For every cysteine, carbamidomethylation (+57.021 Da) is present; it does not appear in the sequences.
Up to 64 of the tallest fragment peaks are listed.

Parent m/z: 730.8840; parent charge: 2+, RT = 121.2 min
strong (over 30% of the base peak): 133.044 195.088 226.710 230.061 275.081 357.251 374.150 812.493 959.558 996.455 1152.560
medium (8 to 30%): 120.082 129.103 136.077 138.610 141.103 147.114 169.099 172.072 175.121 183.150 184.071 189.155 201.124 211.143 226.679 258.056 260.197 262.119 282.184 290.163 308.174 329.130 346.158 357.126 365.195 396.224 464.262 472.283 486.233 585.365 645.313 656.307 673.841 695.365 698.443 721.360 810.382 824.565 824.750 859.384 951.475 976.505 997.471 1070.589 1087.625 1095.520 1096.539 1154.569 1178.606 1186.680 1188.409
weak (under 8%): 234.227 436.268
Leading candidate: CNVQFNLLDPLK
Confidence in the match: 0.99
Also possible: none in contention
Matched intensity: 48%; Bonds covered: 10 of 11; Protein match: Zinc finger protein 280C (ZNF280C, Q8ND82); Precursor neutral mass: 1459.753 Da; Stretches of unproven order: C1-N2
Fragment ions: y3 = 357.25, b2 = 275.08, y8 = 959.56, b3 = 374.15, a1 = 133.04, y7 = 812.49, y1 = 147.11, imm F = 120.08, y9 = 1087.63, y4 = 472.28, y1-H2O = 129.10, y10 = 1186.68, internal PL-CO = 183.15, b2-NH3 = 258.06, internal PL = 211.14, y9-NH3 = 1070.59, b3-NH3 = 357.13, y5 = 585.37, a3 = 346.16, y2 = 260.20, b7-NH3 = 859.38, y6 = 698.44, internal FN = 262.12

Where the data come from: This sample is of Homo sapiens origin. The sample: strain: HEK293T; material: nuclear extract; extract: pull-down with biotinylated G4-containing core promoter DNA; treatment: vehicle (DMSO). The sample was digested using trypsin. Acquisition: HCD on Orbitrap Exploris 480.